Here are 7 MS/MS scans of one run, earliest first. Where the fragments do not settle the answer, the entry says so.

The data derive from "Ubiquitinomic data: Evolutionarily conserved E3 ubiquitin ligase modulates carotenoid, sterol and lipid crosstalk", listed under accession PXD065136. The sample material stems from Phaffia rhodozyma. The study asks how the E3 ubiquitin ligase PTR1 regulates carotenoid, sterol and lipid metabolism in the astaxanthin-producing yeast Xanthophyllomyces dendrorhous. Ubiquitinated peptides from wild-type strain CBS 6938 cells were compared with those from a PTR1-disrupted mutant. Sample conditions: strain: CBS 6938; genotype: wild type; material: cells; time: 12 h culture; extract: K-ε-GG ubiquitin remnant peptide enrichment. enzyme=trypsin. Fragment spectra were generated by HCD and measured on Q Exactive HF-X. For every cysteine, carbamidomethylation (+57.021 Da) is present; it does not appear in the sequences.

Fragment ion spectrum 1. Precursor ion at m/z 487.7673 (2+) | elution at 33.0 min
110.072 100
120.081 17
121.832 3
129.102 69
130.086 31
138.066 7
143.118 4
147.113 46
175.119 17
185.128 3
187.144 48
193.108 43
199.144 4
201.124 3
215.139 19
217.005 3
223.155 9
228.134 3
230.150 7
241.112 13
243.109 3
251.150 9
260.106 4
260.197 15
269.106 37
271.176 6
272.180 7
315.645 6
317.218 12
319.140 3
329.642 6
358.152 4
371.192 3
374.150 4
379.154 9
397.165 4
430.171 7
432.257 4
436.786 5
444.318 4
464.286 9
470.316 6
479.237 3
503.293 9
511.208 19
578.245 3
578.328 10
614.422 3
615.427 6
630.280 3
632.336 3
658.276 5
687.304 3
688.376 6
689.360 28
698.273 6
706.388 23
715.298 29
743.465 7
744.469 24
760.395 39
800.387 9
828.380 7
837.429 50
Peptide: TLAGEAGISR
Reliability: 0.99
Chemical formula: C40H71N13O15; Mass error: +0.8 ppm
Fragment assignments: y1 = 175.12 | y4 = 432.26 | y5 = 503.29 | y6 = 632.34 | y7 = 689.36 | y8 = 760.40 | b2 = 215.14 | a2 = 187.14
Likely co-fragmented peptide: HMQNFGLK, charge 2, m/z 487.75; its peaks: y1 = 147.11 | y2 = 260.20 | b2 = 269.11 | y3 = 317.22 | b3 = 397.17 | y4 = 464.29 | b4 = 511.21 | y5 = 578.33 | b5 = 658.28 | y6 = 706.39 | b6 = 715.30 | b7 = 828.38 | y7 = 837.43

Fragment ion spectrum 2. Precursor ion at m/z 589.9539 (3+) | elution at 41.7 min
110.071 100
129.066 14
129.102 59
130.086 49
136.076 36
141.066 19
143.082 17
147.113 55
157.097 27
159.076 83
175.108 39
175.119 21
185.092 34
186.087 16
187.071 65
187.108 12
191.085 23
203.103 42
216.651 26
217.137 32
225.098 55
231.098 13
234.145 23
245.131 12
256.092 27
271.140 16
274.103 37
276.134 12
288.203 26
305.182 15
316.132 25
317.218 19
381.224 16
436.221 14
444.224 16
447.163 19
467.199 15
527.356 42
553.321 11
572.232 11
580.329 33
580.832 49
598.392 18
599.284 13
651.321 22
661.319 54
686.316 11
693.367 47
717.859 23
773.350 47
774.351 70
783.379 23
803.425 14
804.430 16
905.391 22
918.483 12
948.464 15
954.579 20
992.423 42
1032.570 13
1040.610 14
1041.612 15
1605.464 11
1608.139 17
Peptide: TTMITEFNHPQSPHK
Reliability: 0.90
Chemical formula: C77H118N22O24S; Mass error: -0.6 ppm
Fragment assignments: y1 = 147.11 | y3 = 381.22 | y6 = 693.37 | y11^2 = 661.32 | y12^2 = 717.86 | y13^2 = 783.38 | b2 = 203.10 | y1-H2O = 129.10 | y1-NH3 = 130.09 | b2-H2O = 185.09 | b3-H2O = 316.13 | a2 = 175.11 | Imm-H = 110.07
Likely co-fragmented peptide: DASMSSYMASK, charge 2, m/z 589.25; its peaks: b2 = 187.07 | y2 = 234.15 | b3 = 274.10 | y3 = 305.18 | y4 = 436.22 | y5 = 599.28 | y6 = 686.32 | y7 = 773.35

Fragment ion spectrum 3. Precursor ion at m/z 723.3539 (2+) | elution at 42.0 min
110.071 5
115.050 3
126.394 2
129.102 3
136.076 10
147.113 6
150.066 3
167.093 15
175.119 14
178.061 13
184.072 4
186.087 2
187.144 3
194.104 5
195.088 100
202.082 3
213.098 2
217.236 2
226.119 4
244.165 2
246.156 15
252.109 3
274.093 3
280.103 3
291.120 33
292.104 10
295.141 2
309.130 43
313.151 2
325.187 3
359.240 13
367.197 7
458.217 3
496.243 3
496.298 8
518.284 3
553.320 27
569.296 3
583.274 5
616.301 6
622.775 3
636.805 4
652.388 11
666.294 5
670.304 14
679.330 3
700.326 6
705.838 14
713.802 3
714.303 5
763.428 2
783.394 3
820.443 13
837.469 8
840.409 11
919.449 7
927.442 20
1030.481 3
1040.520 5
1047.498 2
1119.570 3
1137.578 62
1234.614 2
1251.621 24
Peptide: GHNPISGISSEGYK
Reliability: 0.99
Chemical formula: C62H96N18O22; Mass error: -1.0 ppm
Fragment assignments: y1 = 147.11 | y3 = 367.20 | y4 = 496.24 | y5 = 583.27 | y6 = 670.30 | y7 = 783.39 | y8 = 840.41 | y9 = 927.44 | y10 = 1040.52 | y11 = 1137.58 | y11^2 = 569.30 | y12 = 1251.62 | b2 = 195.09 | b3 = 309.13 | y1-H2O = 129.10 | y11-H2O = 1119.57 | b3-H2O = 291.12 | b3-NH3 = 292.10 | a2 = 167.09 | internal HN = 252.11 | internal NPI = 325.19 | Imm-H = 110.07 | Imm-Y = 136.08

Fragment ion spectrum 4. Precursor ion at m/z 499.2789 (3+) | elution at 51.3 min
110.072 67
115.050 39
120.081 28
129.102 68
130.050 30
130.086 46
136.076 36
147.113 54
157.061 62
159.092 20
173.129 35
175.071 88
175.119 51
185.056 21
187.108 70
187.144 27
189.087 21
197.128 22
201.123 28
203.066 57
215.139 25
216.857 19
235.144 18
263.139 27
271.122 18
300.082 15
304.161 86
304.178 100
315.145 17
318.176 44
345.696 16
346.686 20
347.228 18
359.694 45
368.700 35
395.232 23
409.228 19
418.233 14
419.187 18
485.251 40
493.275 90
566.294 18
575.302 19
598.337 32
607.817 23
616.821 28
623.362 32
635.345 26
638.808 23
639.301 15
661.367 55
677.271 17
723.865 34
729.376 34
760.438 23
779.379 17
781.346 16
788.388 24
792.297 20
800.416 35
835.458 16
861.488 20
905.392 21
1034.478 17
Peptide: MRPLHTVWQTVK
Reliability: 0.90
Chemical formula: C68H110N20O16S; Mass error: +1.3 ppm
Fragment assignments: y1 = 147.11 | y3 = 347.23 | y5 = 661.37 | y6 = 760.44 | y7 = 861.49 | b5 = 635.35 | b5^2 = 318.18 | b6^2 = 368.70 | b7 = 835.46 | b7^2 = 418.23 | b9^2 = 575.30 | y1-H2O = 129.10 | y1-NH3 = 130.09 | b2-NH3 = 271.12 | b6-H2O^2 = 359.69 | b7-H2O^2 = 409.23 | b9-H2O^2 = 566.29 | b10-H2O^2 = 616.82 | precursor-H2O^3 = 493.28 | Imm-H = 110.07 | Imm-W = 159.09

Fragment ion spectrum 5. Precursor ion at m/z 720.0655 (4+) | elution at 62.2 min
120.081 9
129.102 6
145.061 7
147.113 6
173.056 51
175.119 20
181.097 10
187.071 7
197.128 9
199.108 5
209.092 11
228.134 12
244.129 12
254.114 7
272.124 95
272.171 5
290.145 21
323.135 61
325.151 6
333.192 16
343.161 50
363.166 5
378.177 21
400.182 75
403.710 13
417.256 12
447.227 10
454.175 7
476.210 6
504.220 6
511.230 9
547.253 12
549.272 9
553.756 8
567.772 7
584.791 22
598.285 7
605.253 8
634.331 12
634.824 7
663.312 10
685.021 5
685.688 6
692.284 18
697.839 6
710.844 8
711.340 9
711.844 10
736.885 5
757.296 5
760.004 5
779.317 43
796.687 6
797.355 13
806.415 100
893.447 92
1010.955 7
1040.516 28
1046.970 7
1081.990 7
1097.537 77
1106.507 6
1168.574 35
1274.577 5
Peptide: EPNMQDAADIEREEDLK[+114.0429]SSEADDR
Reliability: 0.90
Chemical formula: C113H181N35O51S; Mass error: -1.3 ppm
Fragment assignments: y1 = 175.12 | y2 = 290.15 | y4 = 476.21 | y5 = 605.25 | y6 = 692.28 | y7 = 779.32 | y8^2 = 511.23 | y9^2 = 567.77 | y16^2 = 1010.96 | y18^2 = 1081.99 | y19^3 = 760.00 | b2-H2O = 209.09 | b3-H2O = 323.14 | b4-H2O = 454.18 | a2 = 199.11

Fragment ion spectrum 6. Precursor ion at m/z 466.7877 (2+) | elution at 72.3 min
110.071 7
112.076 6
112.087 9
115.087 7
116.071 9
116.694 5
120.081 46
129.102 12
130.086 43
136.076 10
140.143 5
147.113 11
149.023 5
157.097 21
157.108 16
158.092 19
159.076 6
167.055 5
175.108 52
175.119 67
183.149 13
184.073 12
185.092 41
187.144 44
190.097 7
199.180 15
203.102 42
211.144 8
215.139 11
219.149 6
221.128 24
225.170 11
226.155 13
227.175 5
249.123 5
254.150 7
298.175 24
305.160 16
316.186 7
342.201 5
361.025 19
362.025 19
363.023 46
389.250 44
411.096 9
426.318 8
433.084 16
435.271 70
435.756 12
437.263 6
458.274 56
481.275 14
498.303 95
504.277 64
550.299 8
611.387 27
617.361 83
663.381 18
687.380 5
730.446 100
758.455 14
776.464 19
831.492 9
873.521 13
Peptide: RILDIFR
Reliability: 0.55
Other possibilities: RLIDLFR (confidence 0.30); RLIDIFR (confidence 0.10)
The I/L forms fit the peaks equally well.
Fragment assignments, assuming the first: y1 = 175.12 | y3 = 435.27 | y4 = 550.30 | y5 = 663.38 | y6 = 776.46 | b4 = 498.30 | b5 = 611.39 | b6 = 758.46 | y1-H2O = 157.11 | y1-NH3 = 158.09 | y2-NH3 = 305.16 | b4-NH3 = 481.28 | precursor-NH3^2 = 458.27 | internal ILD = 342.20 | Imm-R-NH3 = 112.09 | Imm-F = 120.08

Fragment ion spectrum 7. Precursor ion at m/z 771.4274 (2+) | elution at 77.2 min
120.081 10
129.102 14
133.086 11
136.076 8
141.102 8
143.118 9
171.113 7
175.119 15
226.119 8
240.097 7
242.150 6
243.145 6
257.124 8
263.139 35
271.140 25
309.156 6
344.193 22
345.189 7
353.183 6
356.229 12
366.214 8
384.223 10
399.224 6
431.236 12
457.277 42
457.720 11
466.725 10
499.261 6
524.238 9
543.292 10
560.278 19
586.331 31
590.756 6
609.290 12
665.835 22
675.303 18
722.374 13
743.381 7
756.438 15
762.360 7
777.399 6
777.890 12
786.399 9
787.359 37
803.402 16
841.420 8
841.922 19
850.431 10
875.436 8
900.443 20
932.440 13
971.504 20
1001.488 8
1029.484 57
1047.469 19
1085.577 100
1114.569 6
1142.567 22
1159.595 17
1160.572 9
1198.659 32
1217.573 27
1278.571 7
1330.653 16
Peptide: TK[+114.0429]LPILNNDMIR
Reliability: 0.90
Chemical formula: C66H116N20O20S; Mass error: +0.5 ppm
Fragment assignments: y1 = 175.12 | y6 = 762.36 | y7 = 875.44 | y9 = 1085.58 | y9^2 = 543.29 | y10 = 1198.66 | b2 = 344.19 | b3 = 457.28 | y8-NH3 = 971.50